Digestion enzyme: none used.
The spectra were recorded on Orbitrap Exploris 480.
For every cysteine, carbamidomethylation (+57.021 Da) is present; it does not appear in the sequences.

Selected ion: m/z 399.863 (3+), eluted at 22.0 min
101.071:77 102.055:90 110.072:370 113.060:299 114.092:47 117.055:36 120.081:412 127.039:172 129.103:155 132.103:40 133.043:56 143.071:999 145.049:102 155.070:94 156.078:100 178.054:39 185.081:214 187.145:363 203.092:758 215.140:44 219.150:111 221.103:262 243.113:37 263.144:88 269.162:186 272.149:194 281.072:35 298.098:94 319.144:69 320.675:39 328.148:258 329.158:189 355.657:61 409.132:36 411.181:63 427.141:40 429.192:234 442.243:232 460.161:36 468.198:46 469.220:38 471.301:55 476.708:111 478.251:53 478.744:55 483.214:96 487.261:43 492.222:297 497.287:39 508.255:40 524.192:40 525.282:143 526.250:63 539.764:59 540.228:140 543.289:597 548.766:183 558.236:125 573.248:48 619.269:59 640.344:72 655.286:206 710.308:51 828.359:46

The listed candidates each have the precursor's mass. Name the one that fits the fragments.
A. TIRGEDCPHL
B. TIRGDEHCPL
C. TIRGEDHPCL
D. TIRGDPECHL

D.

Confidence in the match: 0.99
Assigned peaks:
immonium E 102.055
immonium H 110.072
y1-H2O+ 114.092
y1+ 132.103
immonium C(cam) 133.043
a2+ 187.145
b2+ 215.140
b5-H2O++ 263.144
y2+ 269.162
b5++ 272.149
int. CH 298.098
y5-H2O++ 319.144
b6++ 320.675
y5++ 328.148
int. RGD 329.158
int. ECH-H2O 409.132
y3-H2O+ 411.181
int. ECH 427.141
y3+ 429.192
int. IRGD 442.243
y8-H2O++ 483.214
y8++ 492.222
int. PECH 524.192
b5-H2O+ 525.282
y9-H2O++ 539.764
y4-H2O+ 540.228
b5+ 543.289
y9++ 548.766
y4+ 558.236
b6+ 640.344
y5+ 655.286